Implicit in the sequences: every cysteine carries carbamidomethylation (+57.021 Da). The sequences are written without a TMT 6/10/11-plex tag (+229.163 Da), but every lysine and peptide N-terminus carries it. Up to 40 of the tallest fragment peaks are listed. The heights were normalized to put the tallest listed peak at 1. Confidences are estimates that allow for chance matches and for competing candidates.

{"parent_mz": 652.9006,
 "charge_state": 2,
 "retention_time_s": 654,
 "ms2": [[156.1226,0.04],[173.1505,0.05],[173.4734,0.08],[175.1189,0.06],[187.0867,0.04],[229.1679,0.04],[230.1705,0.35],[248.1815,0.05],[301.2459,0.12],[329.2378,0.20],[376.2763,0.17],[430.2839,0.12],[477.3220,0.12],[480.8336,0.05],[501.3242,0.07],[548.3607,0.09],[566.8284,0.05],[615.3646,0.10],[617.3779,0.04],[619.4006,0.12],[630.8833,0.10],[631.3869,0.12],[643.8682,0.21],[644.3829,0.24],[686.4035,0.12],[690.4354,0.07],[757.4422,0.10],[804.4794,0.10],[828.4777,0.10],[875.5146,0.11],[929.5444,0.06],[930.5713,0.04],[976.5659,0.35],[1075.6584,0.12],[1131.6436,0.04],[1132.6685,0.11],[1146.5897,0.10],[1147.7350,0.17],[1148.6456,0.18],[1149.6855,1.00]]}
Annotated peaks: cleaved tag at 230.1705; a1 at 301.2459; b1 at 329.2378; y1 at 376.2763; b2 at 430.2839; y2 at 477.3220; b3 at 501.3242; y3 at 548.3607; b4 at 615.3646; y4 at 619.4006; prec-17^2+ at 644.3829; b5 at 686.4035; y5 at 690.4354; b6 at 757.4422; y6 at 804.4794; b7 at 828.4777; y7 at 875.5146; y8 at 976.5659
Matches:
* VTANAAATK | 99%
Precursor error: +0.1 ppm
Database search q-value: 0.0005
From protein: Endoglucanase (CHLRE_06g270500v5, A0A2K3DNC9)
Protein's organism: Chlamydomonas reinhardtii
Observed mass: 1303.787 Da
Order not fixed by the main ion series: none

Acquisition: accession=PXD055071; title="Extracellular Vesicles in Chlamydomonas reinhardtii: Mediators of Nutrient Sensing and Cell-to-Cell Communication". The analysed material came from Chlamydomonas reinhardtii. Experimental condition: material: extracellular vesicles from culture medium. The protease here was trypsin. MS2 spectra: HCD, acquired on Orbitrap Fusion.